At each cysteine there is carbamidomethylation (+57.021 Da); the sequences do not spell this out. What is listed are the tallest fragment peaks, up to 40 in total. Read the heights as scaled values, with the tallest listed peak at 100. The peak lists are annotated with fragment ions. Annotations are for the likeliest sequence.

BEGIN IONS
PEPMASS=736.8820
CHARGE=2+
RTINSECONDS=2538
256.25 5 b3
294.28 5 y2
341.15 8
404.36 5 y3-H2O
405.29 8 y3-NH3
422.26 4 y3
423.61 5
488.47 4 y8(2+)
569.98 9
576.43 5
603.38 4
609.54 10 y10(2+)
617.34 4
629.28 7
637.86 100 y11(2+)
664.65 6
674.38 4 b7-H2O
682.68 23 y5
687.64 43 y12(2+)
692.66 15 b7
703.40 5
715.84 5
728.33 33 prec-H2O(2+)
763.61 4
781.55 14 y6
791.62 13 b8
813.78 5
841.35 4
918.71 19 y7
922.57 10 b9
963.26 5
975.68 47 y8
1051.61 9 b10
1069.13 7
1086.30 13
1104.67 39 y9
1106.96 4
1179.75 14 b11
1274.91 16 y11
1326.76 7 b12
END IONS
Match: VVGLEGHVMEQFK 99%
Calculated mass: 1471.7493 Da
Mass error: +0.1 ppm
Cleavages seen: 12 of 12
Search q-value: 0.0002

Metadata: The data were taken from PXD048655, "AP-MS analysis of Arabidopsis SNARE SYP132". Sample species: Arabidopsis thaliana. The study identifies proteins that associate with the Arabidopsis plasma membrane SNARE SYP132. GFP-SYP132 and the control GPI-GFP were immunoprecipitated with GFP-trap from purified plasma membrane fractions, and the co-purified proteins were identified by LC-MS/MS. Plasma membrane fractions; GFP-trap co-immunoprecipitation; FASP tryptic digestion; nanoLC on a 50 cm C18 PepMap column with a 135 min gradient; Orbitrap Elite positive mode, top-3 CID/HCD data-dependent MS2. Conditions of this sample: material: plasma membrane fraction, GFP-trap co-immunoprecipitate. The digest was prepared with trypsin. Which instrument and fragmentation? LTQ Orbitrap Elite and CID. Low-resolution MS/MS; allow 0.5 m/z on fragment masses.